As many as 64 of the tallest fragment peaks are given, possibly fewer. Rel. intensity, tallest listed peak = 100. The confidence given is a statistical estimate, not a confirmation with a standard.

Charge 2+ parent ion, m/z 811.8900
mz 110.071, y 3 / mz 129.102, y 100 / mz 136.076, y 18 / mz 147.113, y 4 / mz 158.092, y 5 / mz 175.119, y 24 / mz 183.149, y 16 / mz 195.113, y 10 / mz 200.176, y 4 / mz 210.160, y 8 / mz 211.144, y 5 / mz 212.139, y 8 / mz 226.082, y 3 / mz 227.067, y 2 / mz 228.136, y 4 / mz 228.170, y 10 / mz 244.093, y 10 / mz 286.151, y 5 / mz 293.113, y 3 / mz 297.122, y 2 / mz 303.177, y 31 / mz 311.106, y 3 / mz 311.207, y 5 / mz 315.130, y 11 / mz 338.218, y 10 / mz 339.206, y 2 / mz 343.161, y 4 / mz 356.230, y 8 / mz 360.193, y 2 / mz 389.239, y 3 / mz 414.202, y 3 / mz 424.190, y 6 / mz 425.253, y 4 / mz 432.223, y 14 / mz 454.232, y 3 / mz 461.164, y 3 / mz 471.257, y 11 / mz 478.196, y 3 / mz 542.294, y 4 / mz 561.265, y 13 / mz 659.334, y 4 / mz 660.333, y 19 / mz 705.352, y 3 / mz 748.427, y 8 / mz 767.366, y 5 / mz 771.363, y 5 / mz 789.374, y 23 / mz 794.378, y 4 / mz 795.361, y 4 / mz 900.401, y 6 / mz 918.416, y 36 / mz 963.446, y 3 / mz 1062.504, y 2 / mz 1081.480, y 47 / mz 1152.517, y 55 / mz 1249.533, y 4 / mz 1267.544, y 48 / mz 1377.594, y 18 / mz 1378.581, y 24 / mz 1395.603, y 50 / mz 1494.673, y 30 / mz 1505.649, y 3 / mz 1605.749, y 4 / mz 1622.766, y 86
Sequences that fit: {"KVQDAYEEVEEQR": 0.99}
Elemental formula: C68H107N19O27; Mass error: +4.4 ppm; Bond coverage: 12 of 12; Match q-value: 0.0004; Measured neutral mass: 1621.765 Da
Peak annotations: 175.119 -> y1, 303.177 -> y2, 432.223 -> y3, 561.265 -> y4, 660.333 -> y5, 789.374 -> y6, 918.416 -> y7, 1081.480 -> y8, 1152.517 -> y9, 1267.544 -> y10, 1395.603 -> y11, 1494.673 -> y12, 228.170 -> b2, 356.230 -> b3, 471.257 -> b4, 542.294 -> b5, 705.352 -> b6, 963.446 -> b8, 1062.504 -> b9, 158.092 -> y1-17, 286.151 -> y2-17, 771.363 -> y6-18, 900.401 -> y7-18, 1249.533 -> y10-18, 1377.594 -> y11-18, 1378.581 -> y11-17, 210.160 -> b2-18, 211.144 -> b2-17, 338.218 -> b3-18, 339.206 -> b3-17, 454.232 -> b4-17, 200.176 -> a2, 1622.766 -> p, 228.136 -> internal VQ, 244.093 -> internal QD, 293.113 -> internal YE, 315.130 -> internal QDA, 343.161 -> internal VQD, 478.196 -> internal QDAY, 136.076 -> Y immonium

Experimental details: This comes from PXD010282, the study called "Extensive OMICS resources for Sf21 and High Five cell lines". Organisms in this study: Spodoptera frugiperda and Trichoplusia ni. The digestion used trypsin. Fragment m/z values are singly charged equivalents where a charge could be assigned, and as recorded otherwise.